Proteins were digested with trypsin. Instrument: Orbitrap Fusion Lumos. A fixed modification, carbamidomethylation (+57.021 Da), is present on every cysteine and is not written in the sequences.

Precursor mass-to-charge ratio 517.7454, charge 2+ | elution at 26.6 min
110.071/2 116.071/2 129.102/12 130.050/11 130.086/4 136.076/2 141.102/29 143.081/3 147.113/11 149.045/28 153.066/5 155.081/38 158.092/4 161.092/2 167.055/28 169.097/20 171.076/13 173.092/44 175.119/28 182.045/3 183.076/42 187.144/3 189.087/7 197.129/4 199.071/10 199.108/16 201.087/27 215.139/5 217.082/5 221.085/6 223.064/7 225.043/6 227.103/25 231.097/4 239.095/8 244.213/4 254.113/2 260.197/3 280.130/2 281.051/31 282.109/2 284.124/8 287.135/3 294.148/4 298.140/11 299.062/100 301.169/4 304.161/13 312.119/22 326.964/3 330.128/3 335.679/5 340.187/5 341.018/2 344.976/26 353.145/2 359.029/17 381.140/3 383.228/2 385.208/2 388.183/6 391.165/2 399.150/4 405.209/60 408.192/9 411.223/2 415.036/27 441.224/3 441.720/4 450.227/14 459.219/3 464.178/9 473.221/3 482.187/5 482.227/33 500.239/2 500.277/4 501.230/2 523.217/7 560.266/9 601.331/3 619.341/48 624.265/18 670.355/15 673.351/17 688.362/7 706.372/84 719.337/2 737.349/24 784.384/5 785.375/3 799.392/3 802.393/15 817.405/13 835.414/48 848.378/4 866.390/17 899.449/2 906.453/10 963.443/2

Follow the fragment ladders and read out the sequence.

A neutral mass of 1033.476 Da follows from the precursor at m/z 517.7454 with charge 2+.

y series, C-terminal end first, starting from the mass of water plus a proton (19.018):
y1 147.113: +128.095 = K
y2 294.148: +147.035 = M(+15.99)
y3 408.192: +114.044 = N
y4 523.217: +115.025 = D
y5 624.265: +101.048 = T
y6 737.349: +113.084 = L/I
y7 866.390: +129.041 = E
y8 963.443: +97.053 = P
Remaining mass between the last y ion and MH+: 71.04 = A

The b series is read from the N-terminus and starts from a proton (1.007):
b2 169.097: +168.090 = a gap that could be A + P
b3 298.140: +129.043 = E
b4 411.223: +113.083 = L/I

For the matched peptide, APELTDNM[Oxidation]K, the calculated mass is 1033.475 Da. The mass differences alone cannot distinguish L from I.

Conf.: confident, 99%
Labelled peaks: 147.113 (y1) | 294.148 (y2) | 408.192 (y3) | 523.217 (y4) | 624.265 (y5) | 737.349 (y6) | 866.390 (y7) | 963.443 (y8) | 482.227 (y8++) | 169.097 (b2) | 298.140 (b3) | 411.223 (b4) | 129.102 (y1-H2O) | 130.086 (y1-NH3) | 391.165 (y3-NH3) | 459.219 (y4-CH4SO) | 560.266 (y5-CH4SO) | 673.351 (y6-CH4SO) | 719.337 (y6-H2O) | 802.393 (y7-CH4SO) | 848.378 (y7-H2O) | 899.449 (y8-CH4SO) | 450.227 (y8-CH4SO++) | 473.221 (y8-H2O++) | 280.130 (b3-H2O) | 141.102 (a2) | 383.228 (a4)